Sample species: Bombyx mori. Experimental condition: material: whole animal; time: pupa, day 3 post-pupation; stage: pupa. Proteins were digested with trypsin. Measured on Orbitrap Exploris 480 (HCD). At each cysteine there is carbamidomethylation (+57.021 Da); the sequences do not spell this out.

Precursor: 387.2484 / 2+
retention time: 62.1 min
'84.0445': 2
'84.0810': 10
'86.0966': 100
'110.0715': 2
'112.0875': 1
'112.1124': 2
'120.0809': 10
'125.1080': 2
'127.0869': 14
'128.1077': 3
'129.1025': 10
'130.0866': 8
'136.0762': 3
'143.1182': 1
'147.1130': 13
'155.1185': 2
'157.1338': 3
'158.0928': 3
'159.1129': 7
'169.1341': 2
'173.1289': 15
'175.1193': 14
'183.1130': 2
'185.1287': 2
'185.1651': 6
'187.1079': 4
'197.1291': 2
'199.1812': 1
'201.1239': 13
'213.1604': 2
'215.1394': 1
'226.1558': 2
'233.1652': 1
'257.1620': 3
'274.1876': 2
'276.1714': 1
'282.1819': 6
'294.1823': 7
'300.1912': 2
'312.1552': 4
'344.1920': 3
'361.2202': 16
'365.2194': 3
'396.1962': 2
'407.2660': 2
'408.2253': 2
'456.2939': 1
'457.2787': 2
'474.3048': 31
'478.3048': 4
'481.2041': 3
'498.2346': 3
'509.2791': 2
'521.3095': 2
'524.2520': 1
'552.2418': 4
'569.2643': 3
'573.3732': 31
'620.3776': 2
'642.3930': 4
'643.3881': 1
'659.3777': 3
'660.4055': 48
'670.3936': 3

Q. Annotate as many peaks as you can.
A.
175.12	y1
274.19	y2
361.22	y3
474.30	y4
573.37	y5
660.41	y6
201.12	b2
300.19	b3
158.09	y1-17
257.16	y2-17
344.19	y3-17
456.29	y4-18
457.28	y4-17
642.39	y6-18
183.11	b2-18
282.18	b3-18
173.13	a2
159.11	int(SV-28)
185.17	int(VL-28)
187.11	int(SV)
213.16	int(VL)
86.10	L/I immonium
112.09	R-17 immonium

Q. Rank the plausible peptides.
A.
* LSVLSVR, probability 99%

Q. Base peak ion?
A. m/z 86.0966 is due to L/I immonium, that is, the immonium ion of leucine or isoleucine.

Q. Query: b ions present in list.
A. b2 and b3.

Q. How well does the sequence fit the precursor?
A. We calculate m/z 387.2476, so the error is +2.0 ppm.